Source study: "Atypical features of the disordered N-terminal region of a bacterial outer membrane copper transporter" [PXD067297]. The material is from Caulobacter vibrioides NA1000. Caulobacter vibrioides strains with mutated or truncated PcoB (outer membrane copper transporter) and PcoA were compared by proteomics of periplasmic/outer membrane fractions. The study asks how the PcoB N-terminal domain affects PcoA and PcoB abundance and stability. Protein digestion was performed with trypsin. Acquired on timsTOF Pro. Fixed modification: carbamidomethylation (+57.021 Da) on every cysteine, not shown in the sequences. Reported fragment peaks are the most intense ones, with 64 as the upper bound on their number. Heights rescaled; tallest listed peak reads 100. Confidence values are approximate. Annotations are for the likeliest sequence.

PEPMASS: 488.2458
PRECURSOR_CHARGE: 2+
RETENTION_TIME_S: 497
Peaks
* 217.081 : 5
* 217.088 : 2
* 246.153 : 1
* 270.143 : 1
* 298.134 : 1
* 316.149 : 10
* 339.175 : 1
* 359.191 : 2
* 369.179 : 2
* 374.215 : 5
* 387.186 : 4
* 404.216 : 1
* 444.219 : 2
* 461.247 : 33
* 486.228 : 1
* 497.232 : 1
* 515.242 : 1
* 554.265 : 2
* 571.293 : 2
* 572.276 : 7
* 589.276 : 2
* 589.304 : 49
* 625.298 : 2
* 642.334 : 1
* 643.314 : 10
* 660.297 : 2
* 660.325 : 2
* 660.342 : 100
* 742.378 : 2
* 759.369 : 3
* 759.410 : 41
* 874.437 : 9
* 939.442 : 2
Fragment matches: y2+ (246.153) | y3+ (374.215) | y4+ (461.247) | y5+ (589.304) | y6+ (660.342) | y7+ (759.410) | y8+ (874.437) | b2+ (217.081) | b3+ (316.149) | b4+ (387.186) | b5+ (515.242) | y4-NH3+ (444.219) | y5-H2O+ (571.293) | y5-NH3+ (572.276) | y6-H2O+ (642.334) | y6-NH3+ (643.314) | y7-NH3+ (742.378) | b4-H2O+ (369.179) | b5-H2O+ (497.232) | a4+ (359.191)
Likeliest peptide: TDVAQSQAR
Conf.: 0.99
Formula: C38H66N14O16
Calculated mass: 974.4781 Da
Precursor error: -1.1 ppm
Bonds covered: 7 of 8
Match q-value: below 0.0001
Protein: Type I secretion outer membrane protein rsaFb (rsaFb, A0A0H3C7S5)
Residues whose order the peaks leave open: A8-R9